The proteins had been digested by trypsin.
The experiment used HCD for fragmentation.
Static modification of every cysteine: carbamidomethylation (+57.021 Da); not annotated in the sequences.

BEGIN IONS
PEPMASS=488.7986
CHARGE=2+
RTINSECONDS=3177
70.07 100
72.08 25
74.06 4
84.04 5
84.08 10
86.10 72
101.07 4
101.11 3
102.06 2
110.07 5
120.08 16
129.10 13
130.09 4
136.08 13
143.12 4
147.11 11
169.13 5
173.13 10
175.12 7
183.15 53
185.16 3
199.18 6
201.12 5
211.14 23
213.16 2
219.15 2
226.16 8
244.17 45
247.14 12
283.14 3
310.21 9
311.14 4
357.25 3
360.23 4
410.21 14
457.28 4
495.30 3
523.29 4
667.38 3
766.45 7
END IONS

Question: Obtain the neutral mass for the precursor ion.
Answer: In daltons, 975.583, from (m/z − 1.00728) × 2.

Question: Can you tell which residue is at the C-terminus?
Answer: K = lysine.

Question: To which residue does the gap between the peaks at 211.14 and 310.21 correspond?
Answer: The distance between the peaks is 99.07, which fits the residue mass of valine (V), 99.07.

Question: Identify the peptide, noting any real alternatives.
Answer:
* PIVFYIPK: 99%

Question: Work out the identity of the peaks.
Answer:
147.11  y1
244.17  y2
357.25  y3
667.38  y5
766.45  y6
211.14  b2
310.21  b3
457.28  b4
129.10  y1-18
130.09  y1-17
226.16  y2-18
183.15  a2
185.16  int. IV-28
213.16  int. IV
219.15  int. VF-28
247.14  int. VF
283.14  int. FY-28
311.14  int. FY
360.23  int. IVF
410.21  int. VFY
523.29  int. IVFY
70.07  immonium P
72.08  immonium V
84.08  immonium K-17
86.10  immonium L/I
101.11  immonium K
120.08  immonium F
136.08  immonium Y

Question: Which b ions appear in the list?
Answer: b2, b3 and b4.

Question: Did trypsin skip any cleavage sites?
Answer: Count: 0.